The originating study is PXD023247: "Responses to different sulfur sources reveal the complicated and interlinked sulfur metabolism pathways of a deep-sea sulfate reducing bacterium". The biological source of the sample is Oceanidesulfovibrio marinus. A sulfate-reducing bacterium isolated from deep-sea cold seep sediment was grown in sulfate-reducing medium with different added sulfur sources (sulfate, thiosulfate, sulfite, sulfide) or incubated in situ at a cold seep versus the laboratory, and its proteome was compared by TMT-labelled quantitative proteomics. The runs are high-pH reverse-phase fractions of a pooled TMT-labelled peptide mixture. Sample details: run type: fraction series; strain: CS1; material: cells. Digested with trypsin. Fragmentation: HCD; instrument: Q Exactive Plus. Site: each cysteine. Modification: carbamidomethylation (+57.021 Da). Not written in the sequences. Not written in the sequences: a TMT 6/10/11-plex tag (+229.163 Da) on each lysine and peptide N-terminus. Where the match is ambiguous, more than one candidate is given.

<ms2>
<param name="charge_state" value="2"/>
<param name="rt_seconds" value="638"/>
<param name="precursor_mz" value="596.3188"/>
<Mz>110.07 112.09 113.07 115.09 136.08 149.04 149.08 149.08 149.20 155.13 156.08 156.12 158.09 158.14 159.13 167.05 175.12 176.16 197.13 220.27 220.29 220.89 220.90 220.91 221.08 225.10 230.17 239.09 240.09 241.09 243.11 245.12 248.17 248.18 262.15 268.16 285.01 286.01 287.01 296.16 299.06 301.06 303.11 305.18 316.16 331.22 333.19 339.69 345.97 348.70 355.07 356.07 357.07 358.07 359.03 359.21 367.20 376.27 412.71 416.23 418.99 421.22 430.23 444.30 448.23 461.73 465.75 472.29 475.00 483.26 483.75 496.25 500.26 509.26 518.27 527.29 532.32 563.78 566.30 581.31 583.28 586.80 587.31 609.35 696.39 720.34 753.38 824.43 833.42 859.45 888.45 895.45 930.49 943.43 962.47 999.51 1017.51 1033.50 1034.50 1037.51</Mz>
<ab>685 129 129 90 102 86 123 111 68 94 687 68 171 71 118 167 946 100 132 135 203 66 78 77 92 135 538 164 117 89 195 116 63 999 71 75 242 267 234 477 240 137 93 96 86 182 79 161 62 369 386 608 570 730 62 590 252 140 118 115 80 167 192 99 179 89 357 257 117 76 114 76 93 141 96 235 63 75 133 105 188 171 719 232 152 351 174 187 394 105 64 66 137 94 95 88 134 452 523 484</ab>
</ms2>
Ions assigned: 110.07 imm(H) | 112.09 imm(R-NH3) | 136.08 imm(Y) | 158.09 y1-NH3 | 175.12 y1 | 230.17 tag ion | 245.12 y2-NH3 | 262.15 y2 | 316.16 y3-NH3 | 331.22 a1 | 333.19 y3 | 339.69 b4-H2O 2+ | 348.70 b4 2+ | 359.21 b1 | 421.22 b5-H2O 2+ | 430.23 b5 2+ | 444.30 a2 | 465.75 b6 2+ | 472.29 b2 | 496.25 y4 | 500.26 b7-H2O 2+ | 509.26 b7 2+ | 583.28 y5 | 587.31 precursor-H2O 2+ | 609.35 b3 | 696.39 b4 | 720.34 y6 | 833.42 y7 | 859.45 b5 | 930.49 b6 | 999.51 b7-H2O | 1017.51 b7
Candidate peptides:
1. ELHSYASR | 99%
Modified residues: only the fixed ones | Molecular formula: C49[13C]4H83N14[15N]O16 | Theoretical neutral mass: 1190.6247 Da | Precursor mass error: -1.4 ppm | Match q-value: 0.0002 | Species: Oceanidesulfovibrio marinus | Order not fixed by the main ion series: none